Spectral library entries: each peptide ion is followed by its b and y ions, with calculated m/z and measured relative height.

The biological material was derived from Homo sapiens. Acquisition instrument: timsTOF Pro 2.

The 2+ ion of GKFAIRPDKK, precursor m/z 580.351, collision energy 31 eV
```text
<p m="275.208" h="80"/> y2
<p m="333.192" h="24"/> b3
<p m="404.229" h="72"/> b4
<p m="487.287" h="20"/> y4
<p m="517.313" h="22"/> b5
<p m="643.389" h="20"/> y5
<p m="673.414" h="54"/> b6
<p m="756.473" h="82"/> y6
<p m="827.510" h="46"/> y7
<p m="885.494" h="48"/> b8
<p m="974.578" h="100"/> y8
<p m="1013.589" h="54"/> b9
```

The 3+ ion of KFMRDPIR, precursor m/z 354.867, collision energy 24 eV
```text
<p m="288.203" h="11"/> y2
<p m="328.696" h="9"/> y5^2+
<p m="385.256" h="100"/> y3
<p m="394.216" h="12"/> y6^2+
<p m="467.750" h="20"/> y7^2+
<p m="500.283" h="5"/> y4
<p m="656.384" h="4"/> y5
```

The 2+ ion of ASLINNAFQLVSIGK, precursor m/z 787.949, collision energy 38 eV
```text
<p m="204.134" h="62"/> y2
<p m="272.160" h="21"/> b3
<p m="317.218" h="64"/> y3
<p m="385.245" h="58"/> b4
<p m="404.250" h="100"/> y4
<p m="499.287" h="29"/> b5
<p m="503.319" h="11"/> y5
<p m="613.330" h="26"/> b6
<p m="616.403" h="73"/> y6
<p m="684.367" h="48"/> b7
<p m="744.461" h="84"/> y7
<p m="891.530" h="28"/> y8
<p m="959.495" h="21"/> b9
<p m="962.567" h="81"/> y9
<p m="1076.610" h="68"/> y10
<p m="1171.647" h="41"/> b11
<p m="1190.653" h="90"/> y11
<p m="1303.737" h="11"/> y12
<p m="1416.821" h="11"/> y13
```